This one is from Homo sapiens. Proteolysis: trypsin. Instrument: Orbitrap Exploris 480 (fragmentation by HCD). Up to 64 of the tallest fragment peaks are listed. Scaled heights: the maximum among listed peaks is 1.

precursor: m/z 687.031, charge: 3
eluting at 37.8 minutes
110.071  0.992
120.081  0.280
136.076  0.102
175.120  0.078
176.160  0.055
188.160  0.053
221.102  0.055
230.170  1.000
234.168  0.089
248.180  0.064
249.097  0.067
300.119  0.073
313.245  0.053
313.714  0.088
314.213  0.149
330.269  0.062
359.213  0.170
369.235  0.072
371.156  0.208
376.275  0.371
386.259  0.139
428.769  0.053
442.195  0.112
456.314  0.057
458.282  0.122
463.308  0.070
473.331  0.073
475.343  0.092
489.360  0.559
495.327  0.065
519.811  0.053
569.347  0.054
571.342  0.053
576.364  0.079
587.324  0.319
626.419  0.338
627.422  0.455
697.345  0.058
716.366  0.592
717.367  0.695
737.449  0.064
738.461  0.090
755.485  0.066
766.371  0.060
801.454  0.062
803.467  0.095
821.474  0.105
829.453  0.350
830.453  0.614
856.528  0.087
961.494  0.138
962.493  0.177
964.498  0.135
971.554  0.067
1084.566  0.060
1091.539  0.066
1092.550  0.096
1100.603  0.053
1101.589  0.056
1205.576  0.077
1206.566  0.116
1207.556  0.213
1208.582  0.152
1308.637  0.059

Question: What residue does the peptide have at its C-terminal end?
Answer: Leucine or isoleucine, L/I.

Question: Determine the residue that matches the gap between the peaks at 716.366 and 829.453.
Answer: The spacing comes out at 113.087. That corresponds to leucine or isoleucine (L/I), residue mass 113.084.

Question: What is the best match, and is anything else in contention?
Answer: (tmt)-EVEELMEDTQHK(tmt)L (98%)

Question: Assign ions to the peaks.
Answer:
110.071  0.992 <immonium H>
120.081  0.280 <unassigned>
136.076  0.102 <unassigned>
175.120  0.078 <unassigned>
176.160  0.055 <unassigned>
188.160  0.053 <unassigned>
221.102  0.055 <unassigned>
230.170  1.000 <tag ion>
234.168  0.089 <unassigned>
248.180  0.064 <unassigned>
249.097  0.067 <unassigned>
300.119  0.073 <unassigned>
313.245  0.053 <unassigned>
313.714  0.088 <y3++>
314.213  0.149 <unassigned>
330.269  0.062 <unassigned>
359.213  0.170 <b1>
369.235  0.072 <unassigned>
371.156  0.208 <unassigned>
376.275  0.371 <unassigned>
386.259  0.139 <unassigned>
428.769  0.053 <unassigned>
442.195  0.112 <unassigned>
456.314  0.057 <unassigned>
458.282  0.122 <b2>
463.308  0.070 <unassigned>
473.331  0.073 <unassigned>
475.343  0.092 <unassigned>
489.360  0.559 <y2>
495.327  0.065 <unassigned>
519.811  0.053 <unassigned>
569.347  0.054 <unassigned>
571.342  0.053 <unassigned>
576.364  0.079 <unassigned>
587.324  0.319 <b3>
626.419  0.338 <y3>
627.422  0.455 <unassigned>
697.345  0.058 <unassigned>
716.366  0.592 <b4>
717.367  0.695 <unassigned>
737.449  0.064 <y4-NH3>
738.461  0.090 <unassigned>
755.485  0.066 <unassigned>
766.371  0.060 <unassigned>
801.454  0.062 <a5>
803.467  0.095 <unassigned>
821.474  0.105 <unassigned>
829.453  0.350 <b5>
830.453  0.614 <unassigned>
856.528  0.087 <unassigned>
961.494  0.138 <unassigned>
962.493  0.177 <unassigned>
964.498  0.135 <b12++>
971.554  0.067 <unassigned>
1084.566  0.060 <unassigned>
1091.539  0.066 <unassigned>
1092.550  0.096 <unassigned>
1100.603  0.053 <unassigned>
1101.589  0.056 <unassigned>
1205.576  0.077 <unassigned>
1206.566  0.116 <unassigned>
1207.556  0.213 <unassigned>
1208.582  0.152 <unassigned>
1308.637  0.059 <unassigned>

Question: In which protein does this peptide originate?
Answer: Dickkopf-related protein 3 (DKK3, Q9UBP4), residues 53 to 65.

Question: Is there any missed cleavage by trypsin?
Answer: 1 found, after K12.